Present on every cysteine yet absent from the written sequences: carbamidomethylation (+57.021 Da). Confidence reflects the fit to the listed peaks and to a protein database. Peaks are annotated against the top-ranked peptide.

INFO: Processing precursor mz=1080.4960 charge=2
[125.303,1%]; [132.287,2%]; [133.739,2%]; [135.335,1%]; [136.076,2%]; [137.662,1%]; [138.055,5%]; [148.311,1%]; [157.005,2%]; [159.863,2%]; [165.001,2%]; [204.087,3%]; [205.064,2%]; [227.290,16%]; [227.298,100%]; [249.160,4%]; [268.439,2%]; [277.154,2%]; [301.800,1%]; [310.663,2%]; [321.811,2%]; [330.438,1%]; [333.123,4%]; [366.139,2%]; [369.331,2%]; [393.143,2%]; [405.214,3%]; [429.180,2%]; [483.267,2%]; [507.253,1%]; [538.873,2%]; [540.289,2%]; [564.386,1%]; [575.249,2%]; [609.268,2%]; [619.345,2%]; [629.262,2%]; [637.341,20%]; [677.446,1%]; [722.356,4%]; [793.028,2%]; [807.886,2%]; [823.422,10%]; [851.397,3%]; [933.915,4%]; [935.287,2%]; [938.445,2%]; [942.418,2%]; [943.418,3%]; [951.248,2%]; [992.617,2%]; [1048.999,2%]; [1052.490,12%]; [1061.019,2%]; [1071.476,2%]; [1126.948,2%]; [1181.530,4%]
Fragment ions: immonium Y (136.076), a2 (249.160), b2 (277.154), int QGM[+15.9949] (333.123), b3 (405.214), y5 (483.267), y6 (540.289), b5 (609.268), y7 (637.341), b6 (722.356), y8 (823.422), b7 (851.397), y19-17^2+ (933.915), y9 (938.445), y19^2+ (942.418), y11 (1052.490), y12 (1181.530)
Candidates:
1. YLQGM[+15.9949]LEAGEGGDWPGPGGPR, firm, 99%
Modifications: oxidation on M5
Elemental formula: C94H138N26O31S
Precursor mass error: +1.5 ppm
Intensity explained: 31%
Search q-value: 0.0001
Source protein: PDZ and LIM domain protein 4 (PDLIM4, P50479)
Residues: 213-233
Protein's organism: Homo sapiens

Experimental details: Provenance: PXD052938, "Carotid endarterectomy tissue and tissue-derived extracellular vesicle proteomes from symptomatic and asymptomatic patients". Biological source: Homo sapiens. Enzyme: trypsin. Fragment spectra were generated by HCD and measured on Orbitrap Exploris 480.